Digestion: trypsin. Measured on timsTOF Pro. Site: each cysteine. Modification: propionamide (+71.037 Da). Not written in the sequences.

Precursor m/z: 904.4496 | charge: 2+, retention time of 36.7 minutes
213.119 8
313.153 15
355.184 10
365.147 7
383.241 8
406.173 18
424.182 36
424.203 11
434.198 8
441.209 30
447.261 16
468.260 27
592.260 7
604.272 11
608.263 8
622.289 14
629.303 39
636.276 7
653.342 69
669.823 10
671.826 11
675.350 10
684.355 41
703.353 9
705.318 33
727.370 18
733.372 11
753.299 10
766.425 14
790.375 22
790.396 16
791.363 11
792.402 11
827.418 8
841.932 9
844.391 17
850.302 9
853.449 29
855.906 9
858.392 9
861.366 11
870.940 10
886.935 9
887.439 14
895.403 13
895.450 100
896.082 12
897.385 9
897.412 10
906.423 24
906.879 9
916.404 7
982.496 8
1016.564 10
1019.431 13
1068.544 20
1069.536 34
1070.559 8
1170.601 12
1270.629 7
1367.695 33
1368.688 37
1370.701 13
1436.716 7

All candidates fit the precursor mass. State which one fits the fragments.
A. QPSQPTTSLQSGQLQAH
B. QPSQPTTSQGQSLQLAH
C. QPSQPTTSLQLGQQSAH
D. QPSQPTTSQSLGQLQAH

D = QPSQPTTSQSLGQLQAH. Tally of matched b and y ions: 8 for A, 8 for B, 6 for C and 10 for D.

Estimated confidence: 99%
Assignments: 313.153 -> b3, 424.182 -> b4-NH3, 441.209 -> b4, 468.260 -> y4, 622.289 -> b6-NH3, 653.342 -> y6, 675.350 -> y13-H2O++, 684.355 -> y13++, 766.425 -> y7, 853.449 -> y8, 895.450 -> prec-H2O++, 1068.544 -> y10, 1270.629 -> y12, 1367.695 -> y13, 1368.688 -> y13 iso1, 1436.716 -> b14-NH3